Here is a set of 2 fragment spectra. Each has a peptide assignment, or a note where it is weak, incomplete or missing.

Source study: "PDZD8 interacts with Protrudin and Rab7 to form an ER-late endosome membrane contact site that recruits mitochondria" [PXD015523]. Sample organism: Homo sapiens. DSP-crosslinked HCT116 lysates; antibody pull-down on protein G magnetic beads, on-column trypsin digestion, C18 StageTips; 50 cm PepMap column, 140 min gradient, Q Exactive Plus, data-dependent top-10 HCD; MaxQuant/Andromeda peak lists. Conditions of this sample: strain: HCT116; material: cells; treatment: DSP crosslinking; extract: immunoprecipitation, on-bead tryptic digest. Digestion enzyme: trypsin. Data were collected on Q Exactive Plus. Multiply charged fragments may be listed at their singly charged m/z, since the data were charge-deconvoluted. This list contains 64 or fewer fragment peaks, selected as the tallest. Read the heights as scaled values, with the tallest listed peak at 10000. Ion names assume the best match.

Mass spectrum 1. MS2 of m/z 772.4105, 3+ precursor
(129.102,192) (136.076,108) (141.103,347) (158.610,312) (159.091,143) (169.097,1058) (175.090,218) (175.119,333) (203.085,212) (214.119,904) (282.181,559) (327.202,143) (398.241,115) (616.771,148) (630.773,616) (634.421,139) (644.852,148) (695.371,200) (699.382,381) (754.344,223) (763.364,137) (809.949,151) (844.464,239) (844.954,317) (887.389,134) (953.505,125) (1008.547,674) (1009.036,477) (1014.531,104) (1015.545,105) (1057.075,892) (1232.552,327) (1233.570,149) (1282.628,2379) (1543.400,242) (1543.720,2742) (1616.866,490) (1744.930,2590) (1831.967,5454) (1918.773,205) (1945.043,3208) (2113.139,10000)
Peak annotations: 175.119 [y1 +R]; 644.852 [y11^2]; 695.371 [y12^2 +T]; 1616.866 [y14 +NL]; 844.464 [y15^2 +A]; 1744.930 [y16 +G]; 1831.967 [y17 +S]; 1945.043 [y18 +L]; 1008.547 [y19^2 +A]; 2113.139 [y20 +P]; 1057.075 [y20^2]; 203.085 [b2 +MA]; 175.090 [a2]; 141.103 [int(AP-28)]; 169.097 [int(AP)]; 282.181 [int(PAL)]; 136.076 [imm Y]
Candidate sequences:
  MAPALSGANLTSPR(me)VPLSAYER | 0.20
  MAPALSGANLTSPRVPLSAYE(me)R | 0.15

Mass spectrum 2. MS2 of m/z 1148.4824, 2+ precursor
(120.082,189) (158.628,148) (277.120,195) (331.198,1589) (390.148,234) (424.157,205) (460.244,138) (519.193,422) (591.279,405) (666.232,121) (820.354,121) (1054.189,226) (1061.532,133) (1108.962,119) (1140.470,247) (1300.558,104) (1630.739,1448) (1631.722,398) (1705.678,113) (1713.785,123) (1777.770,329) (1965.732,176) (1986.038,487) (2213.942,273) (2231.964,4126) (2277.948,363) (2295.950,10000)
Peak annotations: 331.198 [y3 +PSK]; 460.244 [y4 +E]; 591.279 [y5 +M]; 820.354 [y7 +ND]; 1061.532 [y9 +KL]; 1630.739 [y14]; 1777.770 [y15 +M(ox)]; 390.148 [b3 +C(pyrocam)VF]; 519.193 [b4 +E]; 666.232 [b5 +M(ox)]; 1705.678 [b14]; 1965.732 [b16 +ME]; 1713.785 [y15-64]; 2295.950 [p]; 424.157 [int(FEM(ox))]; 120.082 [imm F]
Candidate sequences:
  C(pyrocam)VFEM(ox)PNENDKLNDMEPSK | 0.40